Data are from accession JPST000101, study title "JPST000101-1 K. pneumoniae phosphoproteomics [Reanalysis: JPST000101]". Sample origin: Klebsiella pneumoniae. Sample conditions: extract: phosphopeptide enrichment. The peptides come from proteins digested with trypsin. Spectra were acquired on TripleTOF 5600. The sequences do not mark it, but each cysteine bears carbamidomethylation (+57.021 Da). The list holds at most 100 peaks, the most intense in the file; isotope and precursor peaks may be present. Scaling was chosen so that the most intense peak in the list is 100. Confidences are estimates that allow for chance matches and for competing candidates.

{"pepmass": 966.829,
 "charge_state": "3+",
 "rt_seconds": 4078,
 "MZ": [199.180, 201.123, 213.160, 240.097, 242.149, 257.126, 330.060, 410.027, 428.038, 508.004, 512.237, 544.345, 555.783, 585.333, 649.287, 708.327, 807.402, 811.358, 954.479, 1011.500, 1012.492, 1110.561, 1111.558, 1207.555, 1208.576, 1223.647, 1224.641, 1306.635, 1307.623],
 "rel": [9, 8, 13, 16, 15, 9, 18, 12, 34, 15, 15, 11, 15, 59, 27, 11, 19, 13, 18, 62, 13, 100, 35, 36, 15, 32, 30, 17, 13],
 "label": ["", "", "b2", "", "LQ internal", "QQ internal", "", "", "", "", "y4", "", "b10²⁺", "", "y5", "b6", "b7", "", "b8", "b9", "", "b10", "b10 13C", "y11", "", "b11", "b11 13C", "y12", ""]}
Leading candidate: VLDHQDVFGVLLQQVGTTGEIHDYSK
Reliability: 90%
Elemental formula: C129H200N34O42 | Calculated mass: 2897.4559 Da | Matched intensity: 66% | Backbone bonds with an ion: 11 of 25 | Protein: Glycine dehydrogenase (decarboxylating) (gcvP, A6TDR5) | Residues: 206-231 | Protein's organism: Klebsiella pneumoniae | Neutral mass: 2897.465 Da | Stretches of unproven order: V1-L2, D3-D6, L12-Q14, G16-I21, D23-K26